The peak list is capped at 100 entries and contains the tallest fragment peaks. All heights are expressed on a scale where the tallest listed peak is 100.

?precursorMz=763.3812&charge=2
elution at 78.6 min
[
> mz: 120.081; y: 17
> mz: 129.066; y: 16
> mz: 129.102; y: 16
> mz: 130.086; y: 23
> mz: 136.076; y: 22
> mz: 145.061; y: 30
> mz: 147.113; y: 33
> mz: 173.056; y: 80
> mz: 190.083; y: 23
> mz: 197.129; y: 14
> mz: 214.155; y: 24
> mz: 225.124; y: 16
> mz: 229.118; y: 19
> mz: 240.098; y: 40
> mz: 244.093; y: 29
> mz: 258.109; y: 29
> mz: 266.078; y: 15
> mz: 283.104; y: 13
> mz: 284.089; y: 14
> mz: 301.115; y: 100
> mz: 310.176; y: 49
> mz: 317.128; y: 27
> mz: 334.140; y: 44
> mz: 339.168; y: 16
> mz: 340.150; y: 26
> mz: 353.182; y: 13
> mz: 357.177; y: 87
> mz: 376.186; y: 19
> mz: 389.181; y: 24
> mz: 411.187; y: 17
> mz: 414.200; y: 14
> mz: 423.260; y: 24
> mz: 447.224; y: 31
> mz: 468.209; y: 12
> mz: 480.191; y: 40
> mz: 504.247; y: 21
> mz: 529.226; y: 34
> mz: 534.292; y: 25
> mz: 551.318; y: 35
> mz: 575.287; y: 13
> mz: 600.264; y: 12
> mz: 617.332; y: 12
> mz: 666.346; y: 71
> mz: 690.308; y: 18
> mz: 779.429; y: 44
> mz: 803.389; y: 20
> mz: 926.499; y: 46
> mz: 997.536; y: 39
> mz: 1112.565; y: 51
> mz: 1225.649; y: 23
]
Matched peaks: 147.113 [y1]; 310.176 [y2]; 423.260 [y3]; 551.318 [y4]; 666.346 [y5]; 779.429 [y6]; 926.499 [y7]; 997.536 [y8]; 1112.565 [y9]; 1225.649 [y10]; 173.056 [b1]; 301.115 [b2]; 414.200 [b3]; 529.226 [b4]; 600.264 [b5]; 129.102 [y1-H2O]; 130.086 [y1-NH3]; 534.292 [y4-NH3]; 283.104 [b2-H2O]; 284.089 [b2-NH3]; 145.061 [a1]; 229.118 [internal LD]; 244.093 [internal DQ]; 334.140 [internal DAF]; 357.177 [internal QLD]; 376.186 [internal FID]; 447.224 [internal LDAF]; 504.247 [internal FIDQ]; 120.081 [F immonium]; 136.076 [Y immonium]
Best hit: [+43.0058]-EQLDAFIDQLYK
Reliability: 0.99
Modified residues: carbamylation on the N-terminus
Formula: C69H104N16O23
Calculated monoisotopic mass: 1524.7460 Da
Share of listed intensity explained: 72%
Bond coverage: 11 of 11
Species: Homo sapiens
Order not fixed by the main ion series: none

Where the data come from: The sample material stems from Homo sapiens. Conditions of this sample: clinical group: histologically normal; time: adult; material: CD4+ T cells; extract: basic reversed-phase peptide fractionation; method: basic reversed-phase fractionation, LTQ Orbitrap Elite; fraction: 12. Protein digestion was performed with trypsin. MS2 fragmentation method: HCD.